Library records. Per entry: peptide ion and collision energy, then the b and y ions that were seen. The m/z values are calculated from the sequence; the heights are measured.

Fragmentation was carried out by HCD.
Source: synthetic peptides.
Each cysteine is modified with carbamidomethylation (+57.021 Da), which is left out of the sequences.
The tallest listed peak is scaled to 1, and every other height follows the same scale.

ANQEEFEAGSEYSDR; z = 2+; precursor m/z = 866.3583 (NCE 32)
175.1190   0.36 (y1);
186.0873   0.20 (b2);
290.1459   0.04 (y2);
314.1459   0.25 (b3);
377.1779   0.17 (y3);
443.1885   0.16 (b4);
540.2413   0.28 (y4);
572.2311   0.08 (b5);
645.2676   0.02 (y11++);
669.2839   0.15 (y5);
719.2995   0.04 (b6);
756.3159   0.23 (y6);
813.3373   0.93 (y7);
848.3421   0.05 (b7);
884.3745   1.00 (y8);
1013.4171   0.73 (y9);
1160.4855   0.86 (y10);
1289.5281   0.58 (y11);
1418.5707   0.40 (y12);
1546.6293   0.03 (y13)

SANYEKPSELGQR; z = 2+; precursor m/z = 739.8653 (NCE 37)
159.0764   0.08 (b2);
175.1190   0.07 (y1);
273.1194   0.15 (b3);
360.1990   0.04 (y3);
393.7089   0.02 (y7++);
436.1827   0.07 (b4);
457.7563   0.06 (y8++);
473.2831   0.10 (y4);
565.2253   0.01 (b5);
602.3256   0.02 (y5);
660.8307   0.03 (y11++);
689.3577   0.06 (y6);
696.3493   0.01 (y12++);
786.4105   1.00 (y7);
914.5054   0.25 (y8);
1043.5480   0.17 (y9);
1206.6113   0.05 (y10);
1320.6543   0.02 (y11)

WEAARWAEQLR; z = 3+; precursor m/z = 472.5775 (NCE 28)
175.1190   0.03 (y1);
288.2030   0.01 (y2);
316.1292   0.05 (b2);
416.2616   0.04 (y3);
479.7645   0.01 (y7++);
515.2831   0.10 (y8++);
545.3042   0.04 (y4);
550.8016   0.78 (y9++);
615.3229   1.00 (y10++);
802.4206   0.03 (y6)

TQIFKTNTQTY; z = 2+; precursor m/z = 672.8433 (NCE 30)
182.0812   0.15 (y1);
230.1135   1.00 (b2);
283.1288   0.26 (y2);
343.1976   0.19 (b3);
490.2660   0.03 (b4);
582.3064   0.02 (b10++);
727.3257   0.02 (y6);
833.4516   0.10 (b7);
855.4207   0.08 (y7);
934.4993   0.07 (b8);
1002.4891   0.21 (y8);
1062.5579   0.06 (b9);
1115.5731   0.20 (y9)

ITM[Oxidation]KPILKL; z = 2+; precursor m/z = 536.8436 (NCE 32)
132.1019   0.13 (y1);
215.1390   0.41 (b2);
260.1969   0.80 (y2);
362.1744   0.07 (b3);
373.2809   0.20 (y3);
429.7777   0.21 (y7++);
471.2963   0.22 (b8++);
480.3015   1.00 (y8++);
490.2694   0.11 (b4);
583.4178   0.64 (y5);
587.3221   0.12 (b5);
700.4062   0.51 (b6);
711.5127   0.40 (y6);
813.4903   0.44 (b7);
858.5481   0.40 (y7);
959.5958   0.39 (y8)